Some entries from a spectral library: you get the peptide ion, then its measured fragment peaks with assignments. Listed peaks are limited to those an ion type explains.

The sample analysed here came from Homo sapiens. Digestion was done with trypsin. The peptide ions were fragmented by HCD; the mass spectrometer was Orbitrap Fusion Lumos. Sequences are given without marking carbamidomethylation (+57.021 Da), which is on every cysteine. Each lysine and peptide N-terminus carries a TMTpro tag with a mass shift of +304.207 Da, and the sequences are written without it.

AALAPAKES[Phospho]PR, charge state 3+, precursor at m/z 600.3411
567.682 = 100 precursor-H3PO4+++
272.172 = 99 y2+
1070.627 = 44 y7-H3PO4+
631.410 = 39 b4+
560.373 = 37 b3+
447.289 = 33 b2+
175.119 = 33 y1+
376.252 = 22 b1+
305.215 = 22 tag ion
1141.664 = 21 y8-H3PO4+
715.436 = 18 b9-H3PO4++
535.818 = 15 y7-H3PO4++
1254.748 = 11 y9-H3PO4+
1325.784 = 11 y10-H3PO4+
341.193 = 10 y3-H3PO4+
663.397 = 9 y10-H3PO4++
255.145 = 8 y2-NH3+
616.405 = 8 b7++
How sure: almost certain

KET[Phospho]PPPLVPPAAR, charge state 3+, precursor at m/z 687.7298
1014.609 = 100 y10+
475.302 = 85 b3-H3PO4++
511.299 = 66 y5+
820.504 = 27 y8+
917.556 = 26 y9+
494.272 = 24 y5-NH3+
175.119 = 16 y1+
433.783 = 14 b2++
949.596 = 14 b3-H3PO4+
504.318 = 11 int(PPPLV)
459.282 = 10 y9++
305.215 = 10 tag ion
523.828 = 10 b4-H3PO4++
610.367 = 8 y6+
405.250 = 8 int(PPPL)
369.262 = 8 b1++
How sure: almost certain

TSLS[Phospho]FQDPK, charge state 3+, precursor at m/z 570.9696
548.373 = 100 y2+
451.320 = 55 y1+
274.690 = 42 y2++
493.294 = 40 b2+
406.262 = 20 b1+
305.214 = 18 tag ion
822.468 = 17 b5-H3PO4+
606.378 = 15 b3+
675.399 = 15 b4-H3PO4+
663.400 = 12 y3+
120.081 = 10 imm(F)
475.284 = 10 b2-H2O+
578.383 = 5 a3+
1065.553 = 5 b7-H3PO4+
465.299 = 4 a2+
244.093 = 4 int(QD)
774.431 = 4 y4-NH3+
588.368 = 3 b3-H2O+
How sure: almost certain

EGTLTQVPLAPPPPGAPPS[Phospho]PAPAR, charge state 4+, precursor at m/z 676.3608
305.214 = 100 tag ion
592.326 = 96 b3+
511.299 = 95 y5+
705.410 = 87 b4+
548.798 = 73 y12-H3PO4++
934.516 = 71 b6+
436.705 = 66 y8++
999.536 = 56 y11-H3PO4+
1096.588 = 47 y12-H3PO4+
1033.584 = 42 b7+
774.426 = 40 y8-H3PO4+
788.447 = 39 b5-H2O+
597.325 = 35 y13-H3PO4++
183.149 = 34 int(PL-CO)
645.851 = 31 y14-H3PO4++
1193.642 = 30 y13-H3PO4+
211.144 = 30 int(PL)
574.316 = 29 b3-H2O+
175.119 = 29 y1+
806.457 = 29 b5+
517.277 = 27 int(PPPPGA)
226.119 = 27 int(PGA)
323.171 = 26 int(PPGA)
195.113 = 25 int(PP)
379.234 = 23 int(PLAP)
How sure: almost certain

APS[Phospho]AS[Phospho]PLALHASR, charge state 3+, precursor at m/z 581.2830
376.252 = 100 b1+
654.368 = 67 y6+
470.247 = 44 y4+
583.331 = 36 y5+
767.452 = 27 y7+
333.188 = 24 y3+
235.627 = 22 y4++
110.071 = 13 imm(H)
864.505 = 12 y8+
305.215 = 12 tag ion
175.119 = 12 y1+
348.257 = 11 a1+
322.188 = 9 int(ALH)
209.103 = 8 int(HA)
262.151 = 7 y2+
292.169 = 7 y5++
251.150 = 6 int(LH)
542.326 = 6 b3-H3PO4+
How sure: almost certain